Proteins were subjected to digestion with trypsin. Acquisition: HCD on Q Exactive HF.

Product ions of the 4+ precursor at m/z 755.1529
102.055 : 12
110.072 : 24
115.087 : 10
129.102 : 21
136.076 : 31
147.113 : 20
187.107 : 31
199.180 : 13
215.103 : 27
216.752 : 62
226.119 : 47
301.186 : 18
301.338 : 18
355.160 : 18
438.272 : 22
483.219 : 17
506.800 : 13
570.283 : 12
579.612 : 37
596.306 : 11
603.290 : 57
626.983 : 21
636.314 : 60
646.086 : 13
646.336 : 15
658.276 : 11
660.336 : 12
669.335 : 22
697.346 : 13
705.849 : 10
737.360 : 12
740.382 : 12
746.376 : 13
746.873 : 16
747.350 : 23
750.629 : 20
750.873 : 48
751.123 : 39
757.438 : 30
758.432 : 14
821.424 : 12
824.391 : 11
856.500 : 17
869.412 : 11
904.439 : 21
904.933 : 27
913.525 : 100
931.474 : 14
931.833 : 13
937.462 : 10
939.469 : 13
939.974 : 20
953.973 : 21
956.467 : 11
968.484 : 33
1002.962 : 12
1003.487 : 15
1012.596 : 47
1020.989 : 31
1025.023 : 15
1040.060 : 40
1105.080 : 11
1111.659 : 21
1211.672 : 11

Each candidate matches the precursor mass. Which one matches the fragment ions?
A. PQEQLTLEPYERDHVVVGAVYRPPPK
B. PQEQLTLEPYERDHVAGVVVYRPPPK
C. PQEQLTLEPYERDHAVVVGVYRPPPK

It's C: PQEQLTLEPYERDHAVVVGVYRPPPK.

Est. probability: 99%
Fragment assignments: y8 913.525 | b16 3+ 636.314 | b15 3+ 603.290 | b2 226.119 | y9 1012.596 | y18 2+ 1040.060 | b14 3+ 579.612 | immonium Y 136.076 | y6 757.438 | b15 2+ M+1 904.933 | immonium H 110.072 | b17 3+ 669.335 | y4 438.272 | y10 1111.659 | b15 2+ 904.439 | y1-H2O 129.102 | b16 2+ 953.973 | y1 147.113 | b3 355.160 | y7 856.500 | b4 483.219 | b17 2+ 1003.487 | y14-H2O 2+ 758.432 | b8 939.469 | y9 2+ 506.800 | b6 697.346 | immonium E 102.055 | b5 596.306